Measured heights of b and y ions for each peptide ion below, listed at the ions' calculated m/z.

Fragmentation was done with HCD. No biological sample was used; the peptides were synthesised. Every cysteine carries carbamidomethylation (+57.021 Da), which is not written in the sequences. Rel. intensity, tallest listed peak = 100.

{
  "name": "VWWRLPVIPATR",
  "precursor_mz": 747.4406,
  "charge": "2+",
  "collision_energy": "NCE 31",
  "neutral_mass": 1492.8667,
  "peaks": [[753.462, 100, "y7"], [1050.625, 62, "b8"], [175.119, 55, "y1"], [866.546, 48, "y8"], [286.155, 31, "b2"], [444.257, 28, "y4"], [628.335, 27, "b4"], [741.419, 17, "b5"], [1319.762, 15, "b11"], [1022.647, 14, "y9"], [937.541, 14, "b7"], [604.867, 12, "y10^2"], [1218.715, 7, "b10"], [557.341, 6, "y5"], [697.906, 5, "y11^2"], [511.827, 5, "y9^2"], [525.816, 4, "b8^2"], [574.342, 4, "b9^2"], [276.167, 3, "y2"], [472.234, 3, "b3"], [347.204, 3, "y3"]]
}

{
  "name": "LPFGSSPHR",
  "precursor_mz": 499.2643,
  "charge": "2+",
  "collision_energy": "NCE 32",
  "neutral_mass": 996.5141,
  "peaks": [[787.385, 100, "y7"], [640.316, 74, "y6"], [442.722, 72, "y8^2"], [175.119, 30, "y1"], [884.437, 17, "y8"], [211.144, 14, "b2"], [583.295, 10, "y5"], [409.231, 8, "y3"], [496.263, 8, "y4"], [394.196, 6, "y7^2"]]
}

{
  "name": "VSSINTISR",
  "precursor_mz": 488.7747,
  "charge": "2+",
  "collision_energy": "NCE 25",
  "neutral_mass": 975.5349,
  "peaks": [[790.442, 100, "y7"], [590.326, 78, "y5"], [877.474, 67, "y8"], [187.108, 37, "b2"], [703.410, 23, "y6"], [476.283, 20, "y4"], [375.235, 10, "y3"], [262.151, 9, "y2"], [387.224, 9, "b4"], [439.241, 8, "y8^2"], [395.725, 8, "y7^2"], [274.140, 7, "b3"], [175.119, 2, "y1"], [352.208, 2, "y6^2"], [295.666, 2, "y5^2"], [501.267, 2, "b5"]]
}

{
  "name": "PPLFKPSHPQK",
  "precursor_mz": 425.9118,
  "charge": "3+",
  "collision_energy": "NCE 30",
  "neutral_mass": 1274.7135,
  "peaks": [[589.838, 100, "y10^2"], [372.224, 47, "y3"], [693.368, 42, "y6"], [452.756, 30, "b8^2"], [147.113, 19, "y1"], [541.311, 18, "y9^2"], [347.188, 16, "y6^2"], [565.311, 15, "b10^2"], [968.531, 13, "y8"], [455.265, 12, "b4"], [583.360, 12, "b5"], [484.769, 12, "y8^2"], [821.463, 8, "y7"], [308.197, 7, "b3"], [411.235, 6, "y7^2"], [596.315, 5, "y5"], [195.113, 5, "b2"], [509.283, 4, "y4"], [275.171, 4, "y2"], [255.145, 4, "y4^2"], [904.504, 4, "b8"], [501.282, 4, "b9^2"], [340.710, 3, "b6^2"], [292.184, 3, "b5^2"]]
}

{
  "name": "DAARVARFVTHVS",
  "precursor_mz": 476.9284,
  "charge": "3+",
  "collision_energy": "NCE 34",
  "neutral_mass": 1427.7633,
  "peaks": [[612.833, 100, "b11^2"], [544.304, 53, "b10^2"], [205.118, 10, "y2"], [493.780, 5, "b9^2"], [370.712, 4, "b7^2"], [106.050, 4, "y1"], [444.246, 2, "b8^2"], [187.071, 2, "b2"], [414.210, 2, "b4"], [508.288, 1, "y9^2"], [1087.601, 1, "b10"], [662.368, 1, "b12^2"], [342.177, 1, "y3"], [513.278, 1, "b5"], [584.315, 1, "b6"], [689.362, 1, "y6"], [621.857, 1, "y11^2"], [443.225, 1, "y4"], [258.108, 1, "b3"]]
}

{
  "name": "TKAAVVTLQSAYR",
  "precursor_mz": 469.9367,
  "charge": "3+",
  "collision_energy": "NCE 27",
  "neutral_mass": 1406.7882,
  "peaks": [[624.310, 100, "y5"], [496.251, 90, "y4"], [671.409, 42, "b7"], [471.293, 25, "b5"], [570.361, 23, "b6"], [737.394, 21, "y6"], [409.219, 18, "y3"], [838.442, 16, "y7"], [175.119, 12, "y1"], [338.182, 12, "y2"], [784.493, 10, "b8"], [230.150, 5, "b2"], [369.201, 5, "y6^2"], [312.659, 5, "y5^2"], [336.208, 4, "b7^2"], [372.224, 4, "b4"], [392.750, 2, "b8^2"], [301.187, 2, "b3"], [248.629, 1, "y4^2"]]
}

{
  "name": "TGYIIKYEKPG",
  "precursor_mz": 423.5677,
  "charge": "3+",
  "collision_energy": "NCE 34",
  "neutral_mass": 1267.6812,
  "peaks": [[173.092, 100, "y2"], [721.388, 22, "y6"], [301.187, 20, "y3"], [593.293, 19, "y5"], [159.076, 18, "b2"], [322.140, 16, "b3"], [361.198, 16, "y6^2"], [417.740, 10, "y7^2"], [834.472, 8, "y7"], [474.282, 7, "y8^2"], [430.230, 7, "y4"], [584.324, 5, "y10^2"], [555.813, 2, "y9^2"], [435.224, 2, "b4"], [947.556, 1, "y8"], [297.150, 1, "y5^2"]]
}

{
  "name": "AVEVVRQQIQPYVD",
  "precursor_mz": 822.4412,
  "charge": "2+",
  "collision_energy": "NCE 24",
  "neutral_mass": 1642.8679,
  "peaks": [[1151.653, 100, "b10"], [493.229, 83, "y4"], [1023.595, 25, "b9"], [576.330, 18, "b10^2"], [706.388, 13, "b12^2"], [755.922, 12, "b13^2"], [621.288, 12, "y5"], [624.857, 10, "b11^2"], [910.510, 7, "b8"], [300.155, 5, "b3"], [654.393, 5, "b6"], [399.224, 4, "b4"], [512.301, 4, "b9^2"], [1411.769, 4, "b12"], [1146.590, 4, "y9"], [498.292, 3, "b5"], [171.113, 3, "b2"], [455.759, 2, "b8^2"], [782.452, 2, "b7"], [1245.659, 2, "y10"], [396.177, 2, "y3"], [233.113, 1, "y2"], [1344.727, 1, "y11"], [734.372, 1, "y6"], [1473.770, 1, "y12"], [990.489, 1, "y8"]]
}

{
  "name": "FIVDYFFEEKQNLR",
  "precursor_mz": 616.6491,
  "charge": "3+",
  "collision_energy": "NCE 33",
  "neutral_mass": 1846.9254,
  "peaks": [[794.394, 100, "y12^2"], [687.346, 52, "y10^2"], [744.859, 51, "y11^2"], [1063.553, 51, "y8"], [916.485, 43, "y7"], [261.160, 42, "b2"], [605.814, 39, "y9^2"], [787.442, 33, "y6"], [532.280, 29, "y8^2"], [658.399, 27, "y5"], [530.305, 24, "y4"], [1210.621, 18, "y9"], [175.119, 14, "y1"], [402.246, 13, "y3"], [850.936, 10, "y13^2"], [785.387, 7, "b6"], [1373.685, 4, "y10"], [288.203, 4, "y2"], [394.225, 3, "y6^2"], [458.746, 3, "y7^2"], [1488.712, 3, "y11"], [475.255, 2, "b4"], [329.703, 1, "y5^2"], [360.228, 1, "b3"]]
}

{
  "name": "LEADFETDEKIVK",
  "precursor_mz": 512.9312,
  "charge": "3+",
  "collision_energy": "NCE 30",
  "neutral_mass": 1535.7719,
  "peaks": [[647.830, 100, "y11^2"], [832.477, 85, "y7"], [243.134, 79, "b2"], [554.798, 61, "y9^2"], [961.520, 47, "y8"], [147.113, 45, "y1"], [612.311, 40, "y10^2"], [712.351, 37, "y12^2"], [731.430, 30, "y6"], [246.181, 24, "y2"], [1108.589, 19, "y9"], [616.403, 19, "y5"], [416.742, 12, "y7^2"], [487.360, 12, "y4"], [1223.615, 12, "y10"], [481.264, 10, "y8^2"], [359.265, 10, "y3"], [1178.521, 5, "b10"], [429.198, 3, "b4"], [576.266, 2, "b5"], [308.705, 2, "y5^2"], [314.171, 2, "b3"]]
}

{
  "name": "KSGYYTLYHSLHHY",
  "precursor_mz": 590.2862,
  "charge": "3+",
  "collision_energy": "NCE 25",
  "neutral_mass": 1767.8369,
  "peaks": [[820.878, 100, "y13^2"], [319.140, 85, "y2"], [725.859, 61, "b12^2"], [656.315, 56, "y5"], [182.081, 46, "y1"], [793.374, 44, "y6"], [794.389, 40, "b13^2"], [657.330, 35, "b11^2"], [397.191, 33, "y6^2"], [777.362, 32, "y12^2"], [813.414, 28, "b7"], [557.272, 27, "b9^2"], [569.283, 27, "y4"], [976.477, 23, "b8"], [956.437, 23, "y7"], [667.320, 19, "y10^2"], [600.788, 16, "b10^2"], [456.199, 16, "y3"], [585.788, 14, "y9^2"], [216.134, 13, "b2"], [700.330, 11, "b6"], [535.264, 10, "y8^2"], [599.282, 7, "b5"], [1170.569, 5, "y9"], [436.219, 4, "b4"], [1313.652, 4, "b11"]]
}